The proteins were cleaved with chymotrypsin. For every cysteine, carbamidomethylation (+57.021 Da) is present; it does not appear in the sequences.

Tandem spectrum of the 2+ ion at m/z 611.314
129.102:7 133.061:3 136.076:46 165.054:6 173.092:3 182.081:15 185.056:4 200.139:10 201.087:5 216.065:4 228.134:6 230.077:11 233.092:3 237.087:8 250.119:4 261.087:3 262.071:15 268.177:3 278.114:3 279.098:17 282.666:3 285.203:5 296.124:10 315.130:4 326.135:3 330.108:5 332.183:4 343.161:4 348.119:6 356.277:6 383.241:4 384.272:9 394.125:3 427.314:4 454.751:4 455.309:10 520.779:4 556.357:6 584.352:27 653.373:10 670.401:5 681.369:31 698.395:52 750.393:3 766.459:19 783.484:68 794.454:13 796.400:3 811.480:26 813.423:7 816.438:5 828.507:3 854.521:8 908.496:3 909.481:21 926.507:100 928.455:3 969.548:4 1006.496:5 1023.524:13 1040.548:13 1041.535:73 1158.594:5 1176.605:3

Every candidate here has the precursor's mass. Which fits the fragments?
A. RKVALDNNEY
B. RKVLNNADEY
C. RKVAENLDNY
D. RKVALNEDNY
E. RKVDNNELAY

The answer is RKVAENLDNY, option C. In terms of matched b and y ions, the counts are 6 for A, 5 for B, 11 for C, 9 for D and 5 for E.

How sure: 99%
Identified fragments: 926.507 -> b8, 783.484 -> a7, 698.395 -> b6, 136.076 -> Y immonium, 681.369 -> b6-17, 584.352 -> b5, 811.480 -> b7, 909.481 -> b8-17, 279.098 -> y2-17, 182.081 -> y1, 1023.524 -> b9-17, 794.454 -> b7-17, 1040.548 -> b9, 230.077 -> internal DN, 455.309 -> b4, 200.139 -> internal NL-28, 296.124 -> y2, 384.272 -> b3, 228.134 -> internal NL, 556.357 -> a5, 356.277 -> a3, 670.401 -> a6, 285.203 -> b2, 201.087 -> internal AE, 343.161 -> internal NLD, 520.779 -> b9(2+), 427.314 -> a4, 315.130 -> internal AEN, 454.751 -> b8-18(2+), 268.177 -> b2-17, 908.496 -> b8-18, 394.125 -> y3-17, 173.092 -> internal AE-28, 278.114 -> y2-18